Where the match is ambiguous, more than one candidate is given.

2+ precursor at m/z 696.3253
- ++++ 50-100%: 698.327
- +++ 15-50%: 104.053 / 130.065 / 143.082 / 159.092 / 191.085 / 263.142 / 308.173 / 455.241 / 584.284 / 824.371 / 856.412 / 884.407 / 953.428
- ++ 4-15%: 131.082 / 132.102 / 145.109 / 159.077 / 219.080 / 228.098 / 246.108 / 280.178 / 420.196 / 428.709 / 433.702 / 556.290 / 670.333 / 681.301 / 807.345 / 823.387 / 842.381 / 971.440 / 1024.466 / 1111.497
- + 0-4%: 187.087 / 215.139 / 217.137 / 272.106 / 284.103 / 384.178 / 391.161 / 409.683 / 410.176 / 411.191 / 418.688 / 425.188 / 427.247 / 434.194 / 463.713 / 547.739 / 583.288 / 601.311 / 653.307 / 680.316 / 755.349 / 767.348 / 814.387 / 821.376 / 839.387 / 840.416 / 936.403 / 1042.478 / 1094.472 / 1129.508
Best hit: [+144.1021]-YFENWSASMI (confidence 99%)
Monoisotopic mass: 1390.6349 Da; Precursor error: +0.8 ppm; Explained intensity: 69%; Bonds covered: 9 of 9; Order not fixed by the main ion series: none
Ion assignments:
mz,ion
132.102,y1
263.142,y2
308.173,b1
455.241,b2
584.284,b3
698.327,b4
884.407,b5
971.440,b6
1042.478,b7
1129.508,b8
680.316,b4-H2O
681.301,b4-NH3
953.428,b6-H2O
1024.466,b7-H2O
1111.497,b8-H2O
280.178,a1
427.247,a2
556.290,a3
670.333,a4
856.412,a5
131.082,SA-CO internal
159.077,SA internal
191.085,SM-CO internal
219.080,SM internal
228.098,SAS-H2O internal
246.108,SAS internal
391.161,FEN internal
104.053,imm. M
159.092,imm. W
145.109,tag ion

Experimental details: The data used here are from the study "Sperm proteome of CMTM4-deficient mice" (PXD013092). Sample source (organism): Mus musculus. Sample conditions: material: sperm; itraq mix: Cmtm4 knockout and wild type. Digestion enzyme: trypsin. Instrument used: Q Exactive.